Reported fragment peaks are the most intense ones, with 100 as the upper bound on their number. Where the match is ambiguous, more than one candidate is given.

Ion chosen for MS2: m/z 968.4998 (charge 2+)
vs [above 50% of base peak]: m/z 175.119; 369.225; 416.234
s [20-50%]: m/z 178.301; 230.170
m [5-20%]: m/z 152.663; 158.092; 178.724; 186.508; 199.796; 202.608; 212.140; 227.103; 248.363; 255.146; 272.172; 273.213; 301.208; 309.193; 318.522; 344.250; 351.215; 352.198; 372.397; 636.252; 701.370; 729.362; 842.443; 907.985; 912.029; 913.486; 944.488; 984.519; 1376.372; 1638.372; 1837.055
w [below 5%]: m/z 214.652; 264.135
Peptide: [TMT6plex]-ADPSELAAPELEDPPR
Reliability: near certain
PTMs: a TMT 6/10/11-plex tag on the N-terminus | Chemical formula: C81[13C]4H135N20[15N]O30 | Theoretical neutral mass: 1934.9788 Da | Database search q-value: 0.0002 | Protein match: Calcium uptake protein 3, mitochondrial (Micu3, Q9CTY5) | Residues: 90-105 | Organism: Mus musculus
Ion assignments:
y1-NH3 158.092
y1 175.119
internal PE 227.103
whole tag 230.170
y2-NH3 255.146
y2 272.172
a1 273.213
b1 301.208
y3-H2O 351.215
y3-NH3 352.198
y3 369.225
b2 416.234
a5 701.370
b5 729.362
b6 842.443
b7 913.486
b8 984.519

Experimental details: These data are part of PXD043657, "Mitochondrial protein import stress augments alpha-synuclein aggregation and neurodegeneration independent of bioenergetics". The sample under study is from Mus musculus. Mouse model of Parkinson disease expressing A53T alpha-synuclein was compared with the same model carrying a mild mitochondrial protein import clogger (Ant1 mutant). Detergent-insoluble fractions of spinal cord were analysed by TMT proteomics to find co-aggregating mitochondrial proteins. Protein cleavage by trypsin. Mass spectrometer used: Orbitrap Fusion Lumos.